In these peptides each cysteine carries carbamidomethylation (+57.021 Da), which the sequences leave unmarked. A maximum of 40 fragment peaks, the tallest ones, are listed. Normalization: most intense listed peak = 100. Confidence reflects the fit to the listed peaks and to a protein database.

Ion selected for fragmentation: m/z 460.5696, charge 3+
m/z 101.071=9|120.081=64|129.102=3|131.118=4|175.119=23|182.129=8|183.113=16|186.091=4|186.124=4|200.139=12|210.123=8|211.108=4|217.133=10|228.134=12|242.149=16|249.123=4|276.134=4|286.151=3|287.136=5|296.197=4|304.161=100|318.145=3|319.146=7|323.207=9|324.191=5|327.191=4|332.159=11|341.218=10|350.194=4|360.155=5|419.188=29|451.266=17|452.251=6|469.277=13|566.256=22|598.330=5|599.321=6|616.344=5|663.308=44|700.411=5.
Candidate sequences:
  QVIQFTPFN[+0.9840]ER (prob. 0.99)
Mods: deamidation on N9 | Cleavages seen: 9 of 10 | Observed mass: 1378.687 Da | Stretches of unproven order: Q1-V2
Labelled peaks:
m/z 101.071=9 <a1>|120.081=64 <immonium F>|129.102=3 <n/a>|131.118=4 <n/a>|175.119=23 <y1>|182.129=8 <n/a>|183.113=16 <n/a>|186.091=4 <n/a>|186.124=4 <n/a>|200.139=12 <a2>|210.123=8 <b2-H2O>|211.108=4 <b2-NH3>|217.133=10 <n/a>|228.134=12 <b2>|242.149=16 <internal-IQ>|249.123=4 <internal-FT>|276.134=4 <internal-QF>|286.151=3 <y2-H2O>|287.136=5 <y2-NH3>|296.197=4 <n/a>|304.161=100 <y2>|318.145=3 <n/a>|319.146=7 <n/a>|323.207=9 <b3-H2O>|324.191=5 <b3-NH3>|327.191=4 <n/a>|332.159=11 <y5++>|341.218=10 <b3>|350.194=4 <n/a>|360.155=5 <internal-PFN[+0.9840]>|419.188=29 <y3>|451.266=17 <b4-H2O>|452.251=6 <b4-NH3>|469.277=13 <b4>|566.256=22 <y4>|598.330=5 <b5-H2O>|599.321=6 <b5-NH3>|616.344=5 <b5>|663.308=44 <y5>|700.411=5 <n/a>.

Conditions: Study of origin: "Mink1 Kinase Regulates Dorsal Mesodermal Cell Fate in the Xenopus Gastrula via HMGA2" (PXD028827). The origin of the sample is Xenopus tropicalis. Sample conditions: material: whole embryo lysate, soluble fraction; genotype: mink1 crispant; treatment: Cas9 with mink1 sgRNA injection; time: stage 10. The spectra were recorded on LTQ Orbitrap Elite.